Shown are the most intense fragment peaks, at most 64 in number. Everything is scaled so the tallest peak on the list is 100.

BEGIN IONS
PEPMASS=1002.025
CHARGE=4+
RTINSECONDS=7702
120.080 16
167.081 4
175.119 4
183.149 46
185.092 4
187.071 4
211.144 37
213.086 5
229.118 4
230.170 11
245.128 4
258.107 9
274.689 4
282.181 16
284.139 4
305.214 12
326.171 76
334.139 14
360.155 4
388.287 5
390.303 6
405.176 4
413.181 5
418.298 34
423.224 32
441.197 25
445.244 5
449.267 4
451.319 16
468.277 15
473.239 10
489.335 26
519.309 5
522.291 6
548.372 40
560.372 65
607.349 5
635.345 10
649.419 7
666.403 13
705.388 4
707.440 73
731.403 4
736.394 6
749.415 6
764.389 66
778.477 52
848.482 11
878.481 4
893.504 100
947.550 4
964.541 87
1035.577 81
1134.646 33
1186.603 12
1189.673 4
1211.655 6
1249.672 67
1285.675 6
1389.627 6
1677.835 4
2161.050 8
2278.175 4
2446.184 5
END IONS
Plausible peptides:
#1 (+304.21)-SGWEPPLDVLQEAPWEVEGLASVPSDQLTPK(+304.21) + a sodium ion in place of a proton (+21.982 Da) (site open) [possible, 40%]
#2 none of these [possible, 60%]
Observed mass: 4004.071 Da
Fragment annotation: y2++ (274.689), tag ion (305.214), b2+ (449.267), y1+ (451.319), y2+ (548.372), a3+ (607.349), b3+ (635.345), y3+ (649.419), a4+ (736.394), b4+ (764.389), b8+ (1186.603), y8+ (1189.673), b9+ (1285.675), b12+ (1677.835), b16+ (2161.050), b19+ (2446.184)

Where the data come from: Sample organism: Mus musculus. Cleaved with trypsin. Instrument of acquisition: Orbitrap Fusion Lumos.